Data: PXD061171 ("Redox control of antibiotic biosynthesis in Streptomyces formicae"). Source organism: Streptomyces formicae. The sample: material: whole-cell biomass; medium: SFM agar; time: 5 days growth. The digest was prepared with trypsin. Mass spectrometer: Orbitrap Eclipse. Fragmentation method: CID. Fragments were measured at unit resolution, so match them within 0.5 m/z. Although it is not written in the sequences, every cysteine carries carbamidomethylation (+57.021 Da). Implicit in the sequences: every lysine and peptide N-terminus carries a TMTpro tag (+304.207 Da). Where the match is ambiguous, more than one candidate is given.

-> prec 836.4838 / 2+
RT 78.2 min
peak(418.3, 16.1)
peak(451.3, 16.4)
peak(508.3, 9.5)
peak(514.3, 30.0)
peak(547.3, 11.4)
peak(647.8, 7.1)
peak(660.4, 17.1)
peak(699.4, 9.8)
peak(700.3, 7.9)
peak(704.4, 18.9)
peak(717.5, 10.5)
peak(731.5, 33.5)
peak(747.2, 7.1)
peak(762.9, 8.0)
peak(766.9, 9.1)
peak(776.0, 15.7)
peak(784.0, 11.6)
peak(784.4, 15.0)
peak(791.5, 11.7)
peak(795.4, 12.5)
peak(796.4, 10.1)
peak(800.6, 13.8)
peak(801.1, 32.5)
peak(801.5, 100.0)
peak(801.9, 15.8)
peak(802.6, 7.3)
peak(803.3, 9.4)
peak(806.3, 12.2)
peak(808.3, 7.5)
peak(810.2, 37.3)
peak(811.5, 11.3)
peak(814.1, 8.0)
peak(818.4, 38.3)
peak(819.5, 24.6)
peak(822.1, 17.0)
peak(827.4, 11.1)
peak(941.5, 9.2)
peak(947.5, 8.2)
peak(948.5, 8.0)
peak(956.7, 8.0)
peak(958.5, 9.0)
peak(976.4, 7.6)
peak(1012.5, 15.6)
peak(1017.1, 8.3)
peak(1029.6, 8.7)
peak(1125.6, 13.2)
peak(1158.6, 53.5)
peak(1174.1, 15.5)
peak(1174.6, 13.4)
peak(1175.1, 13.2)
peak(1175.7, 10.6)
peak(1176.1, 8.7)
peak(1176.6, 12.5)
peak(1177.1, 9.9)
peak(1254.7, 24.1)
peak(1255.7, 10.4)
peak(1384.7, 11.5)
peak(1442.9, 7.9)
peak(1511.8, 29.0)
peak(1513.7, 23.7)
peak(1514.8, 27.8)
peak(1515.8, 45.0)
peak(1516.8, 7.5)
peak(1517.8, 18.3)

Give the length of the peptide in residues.
Its length is 12 residues.

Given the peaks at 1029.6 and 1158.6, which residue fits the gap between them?
Delta = 129.0; match: glutamate (E) (residue mass 129.0).

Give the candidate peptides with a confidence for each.
#1 LELAVQAEPELR (confidence 0.99)

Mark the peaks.
418.3 b1, 514.3 y4, 547.3 b2, 660.4 b3, 731.5 b4, 827.4 prec-H2O(2+), 941.5 y8, 958.5 b6, 1012.5 y9, 1029.6 b7, 1125.6 y10, 1158.6 b8, 1254.7 y11, 1384.7 b10